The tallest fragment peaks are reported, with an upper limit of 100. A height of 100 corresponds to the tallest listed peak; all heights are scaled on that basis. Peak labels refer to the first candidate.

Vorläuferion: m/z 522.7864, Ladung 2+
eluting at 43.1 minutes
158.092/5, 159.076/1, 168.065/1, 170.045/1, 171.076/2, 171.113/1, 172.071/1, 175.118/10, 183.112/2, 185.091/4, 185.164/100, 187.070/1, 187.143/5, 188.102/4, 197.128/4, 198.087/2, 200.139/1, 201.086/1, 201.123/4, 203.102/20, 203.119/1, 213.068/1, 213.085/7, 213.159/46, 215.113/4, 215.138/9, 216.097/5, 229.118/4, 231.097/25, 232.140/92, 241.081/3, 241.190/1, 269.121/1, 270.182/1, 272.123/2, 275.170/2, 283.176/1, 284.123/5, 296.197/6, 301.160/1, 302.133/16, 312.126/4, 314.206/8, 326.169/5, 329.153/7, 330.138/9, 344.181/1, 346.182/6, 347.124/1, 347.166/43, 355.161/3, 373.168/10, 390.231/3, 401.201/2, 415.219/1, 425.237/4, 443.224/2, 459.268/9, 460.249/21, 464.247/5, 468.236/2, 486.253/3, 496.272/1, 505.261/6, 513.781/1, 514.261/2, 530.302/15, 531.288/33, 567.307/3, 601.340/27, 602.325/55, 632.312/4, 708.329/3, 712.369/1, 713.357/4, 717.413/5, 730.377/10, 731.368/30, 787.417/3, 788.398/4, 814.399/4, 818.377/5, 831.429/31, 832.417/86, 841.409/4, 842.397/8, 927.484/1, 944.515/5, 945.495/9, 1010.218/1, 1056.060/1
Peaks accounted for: y1-NH3 (158.092) | y1 (175.118) | a2 (185.164) | int(LT-CO) (187.143) | int(LT-H2O) (197.128) | int(EA) (201.086) | int(IN(deam)-CO) (201.123) | int(TE-CO) (203.102) | int(TE-H2O) (213.085) | b2 (213.159) | y2-NH3 (215.113) | int(LT) (215.138) | int(IN(deam)) (229.118) | int(TE) (231.097) | y2 (232.140) | int(EAA) (272.123) | int(TEA-H2O) (284.123) | b3-H2O (296.197) | int(TEA) (302.133) | b3 (314.206) | int(LTE-H2O) (326.169) | y3-H2O (329.153) | y3-NH3 (330.138) | int(LTE) (344.181) | y3 (347.166) | int(TEAA) (373.168) | int(LTEA) (415.219) | b4-H2O (425.237) | y4-NH3 (443.224) | y4 (460.249) | y9-H2O(2+) (464.247) | b5-H2O (496.272) | precursor-H2O(2+) (513.781) | y5-NH3 (514.261) | y5 (531.288) | b6-H2O (567.307) | y6 (602.325) | y7-H2O (713.357) | y7 (731.368) | y8-H2O (814.399) | y8 (832.417) | y9-H2O (927.484) | y9 (945.495)
Proposed peptide: VLTEAAIN(deam)GR
Reliability: 99%
Not ruled out: none
Monoisotopic mass: 1043.5611 Da
Precursor mass error: -2.8 ppm
Cleavages seen: 9 of 9
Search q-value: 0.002

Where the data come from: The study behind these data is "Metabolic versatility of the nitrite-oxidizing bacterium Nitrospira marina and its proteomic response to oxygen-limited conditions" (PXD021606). Species: Nitrospira marina Nb-295. Sample conditions: strain: Nb-295; material: cells. The digest was prepared with trypsin. Spectra from Q Exactive.